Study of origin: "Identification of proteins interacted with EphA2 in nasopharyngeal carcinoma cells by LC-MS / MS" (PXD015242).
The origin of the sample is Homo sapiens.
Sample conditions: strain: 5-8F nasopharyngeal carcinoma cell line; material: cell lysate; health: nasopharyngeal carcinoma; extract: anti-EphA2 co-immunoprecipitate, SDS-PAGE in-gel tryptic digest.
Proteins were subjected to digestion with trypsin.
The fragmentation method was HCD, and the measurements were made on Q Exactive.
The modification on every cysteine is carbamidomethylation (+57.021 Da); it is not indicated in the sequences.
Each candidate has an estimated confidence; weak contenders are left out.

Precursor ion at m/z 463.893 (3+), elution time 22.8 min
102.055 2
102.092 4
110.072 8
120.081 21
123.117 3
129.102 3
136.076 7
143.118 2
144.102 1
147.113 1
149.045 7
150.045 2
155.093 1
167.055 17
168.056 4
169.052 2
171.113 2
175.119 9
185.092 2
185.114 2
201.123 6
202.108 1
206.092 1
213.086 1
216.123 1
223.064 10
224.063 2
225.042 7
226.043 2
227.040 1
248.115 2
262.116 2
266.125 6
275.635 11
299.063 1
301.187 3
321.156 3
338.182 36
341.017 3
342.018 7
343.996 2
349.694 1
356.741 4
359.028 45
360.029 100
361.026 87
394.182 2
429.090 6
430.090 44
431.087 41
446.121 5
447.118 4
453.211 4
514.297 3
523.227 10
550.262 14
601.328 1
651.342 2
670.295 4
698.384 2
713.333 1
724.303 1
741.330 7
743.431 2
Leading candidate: HQQEFAVPDYR (99%)
Mods: none
Formula: C62H88N18O19
Theoretical neutral mass: 1388.6473 Da
Share of listed intensity explained: 25%
Bond coverage: 9 of 10
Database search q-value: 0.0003
Protein: Nuclear receptor corepressor 1 (NCOR1, O75376)
Protein positions: 34-44
Organism: Homo sapiens
Annotated peaks: 102.055 -> immonium E | 110.072 -> immonium H | 120.081 -> immonium F | 136.076 -> immonium Y | 175.119 -> y1 | 248.115 -> b2-H2O | 262.116 -> b4 2+ | 266.125 -> b2 | 275.635 -> y4 2+ | 321.156 -> y2-NH3 | 338.182 -> y2 | 394.182 -> b3 | 453.211 -> y3 | 523.227 -> b4 | 550.262 -> y4 | 670.295 -> b5 | 713.333 -> a6 | 724.303 -> b6-NH3 | 741.330 -> b6